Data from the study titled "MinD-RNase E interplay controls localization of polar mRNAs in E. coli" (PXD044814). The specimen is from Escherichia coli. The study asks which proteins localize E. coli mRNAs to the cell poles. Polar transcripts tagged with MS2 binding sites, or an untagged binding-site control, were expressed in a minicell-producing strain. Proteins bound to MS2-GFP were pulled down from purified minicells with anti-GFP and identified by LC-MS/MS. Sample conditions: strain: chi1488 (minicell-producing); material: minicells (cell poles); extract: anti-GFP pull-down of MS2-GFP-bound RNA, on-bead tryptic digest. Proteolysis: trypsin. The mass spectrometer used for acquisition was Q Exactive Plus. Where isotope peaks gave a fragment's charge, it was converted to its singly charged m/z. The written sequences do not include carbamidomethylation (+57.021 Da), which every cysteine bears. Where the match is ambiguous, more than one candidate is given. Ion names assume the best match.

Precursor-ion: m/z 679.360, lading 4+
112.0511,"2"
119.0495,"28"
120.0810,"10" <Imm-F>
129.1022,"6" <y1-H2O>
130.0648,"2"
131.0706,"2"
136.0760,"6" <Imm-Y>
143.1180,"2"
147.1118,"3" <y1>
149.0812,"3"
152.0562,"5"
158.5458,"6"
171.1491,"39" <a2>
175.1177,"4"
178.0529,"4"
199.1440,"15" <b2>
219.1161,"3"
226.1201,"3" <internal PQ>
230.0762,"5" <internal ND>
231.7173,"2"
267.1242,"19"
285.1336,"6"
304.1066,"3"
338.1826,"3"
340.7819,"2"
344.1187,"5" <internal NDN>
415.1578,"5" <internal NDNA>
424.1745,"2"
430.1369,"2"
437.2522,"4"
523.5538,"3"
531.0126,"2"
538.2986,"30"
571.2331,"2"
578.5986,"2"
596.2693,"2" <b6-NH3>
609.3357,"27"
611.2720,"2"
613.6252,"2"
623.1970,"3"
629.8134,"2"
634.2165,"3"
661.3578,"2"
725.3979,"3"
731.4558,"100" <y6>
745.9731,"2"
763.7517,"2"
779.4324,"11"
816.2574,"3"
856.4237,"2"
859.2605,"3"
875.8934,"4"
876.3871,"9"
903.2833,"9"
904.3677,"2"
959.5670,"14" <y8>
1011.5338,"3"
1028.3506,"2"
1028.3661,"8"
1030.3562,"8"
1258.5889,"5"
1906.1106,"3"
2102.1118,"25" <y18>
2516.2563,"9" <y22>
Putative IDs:
1) VVNDNAPQTAKEPDYLDIPAFLRK (prob. 0.60)